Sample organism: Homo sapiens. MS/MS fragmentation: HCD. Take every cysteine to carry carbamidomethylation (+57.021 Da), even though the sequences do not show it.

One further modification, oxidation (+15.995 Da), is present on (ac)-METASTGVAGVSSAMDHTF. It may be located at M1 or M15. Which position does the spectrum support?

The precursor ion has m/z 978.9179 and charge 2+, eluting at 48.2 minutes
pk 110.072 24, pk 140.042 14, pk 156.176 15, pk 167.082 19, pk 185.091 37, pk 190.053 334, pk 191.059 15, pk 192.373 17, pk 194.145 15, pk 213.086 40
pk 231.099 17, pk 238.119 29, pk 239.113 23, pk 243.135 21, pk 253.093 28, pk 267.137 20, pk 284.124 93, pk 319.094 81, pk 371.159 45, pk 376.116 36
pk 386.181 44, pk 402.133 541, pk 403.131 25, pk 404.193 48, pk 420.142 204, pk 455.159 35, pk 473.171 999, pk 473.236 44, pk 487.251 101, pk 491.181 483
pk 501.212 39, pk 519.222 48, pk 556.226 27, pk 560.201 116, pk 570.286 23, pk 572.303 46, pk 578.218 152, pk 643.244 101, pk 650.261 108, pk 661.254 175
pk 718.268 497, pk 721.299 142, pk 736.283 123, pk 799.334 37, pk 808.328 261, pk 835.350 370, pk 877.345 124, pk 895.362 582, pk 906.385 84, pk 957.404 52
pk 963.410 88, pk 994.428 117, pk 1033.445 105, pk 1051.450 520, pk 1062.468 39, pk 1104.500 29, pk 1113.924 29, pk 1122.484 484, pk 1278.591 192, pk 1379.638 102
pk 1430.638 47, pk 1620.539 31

Modification at M1 explains y8 at 895.362, y10 at 1051.450 and y11 at 1122.484; modification at M15 does not. The modification sits at M1, so the peptide is (ac)-M(ox)ETASTGVAGVSSAMDHTF.

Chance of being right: 0.99
Fragment matches:
110.072: immonium H
190.053: b1
191.059: b1+i
213.086: internal-ET-H2O
231.099: internal-ET
239.113: internal-HT
253.093: internal-DH
267.137: y2
319.094: b2
386.181: y3-H2O
402.133: b3-H2O
404.193: y3
420.142: b3
473.171: b4-H2O
491.181: b4
501.212: y4-H2O
519.222: y4
560.201: b5-H2O
578.218: b5
650.261: y5
661.254: b6-H2O
718.268: b7-H2O
721.299: y6
736.283: b7
808.328: y7
835.350: b8
877.345: y8-H2O
895.362: y8
906.385: b9
963.410: b10
994.428: y9
1033.445: y10-H2O
1051.450: y10
1062.468: b11
1122.484: y11
1278.591: y13
1379.638: y14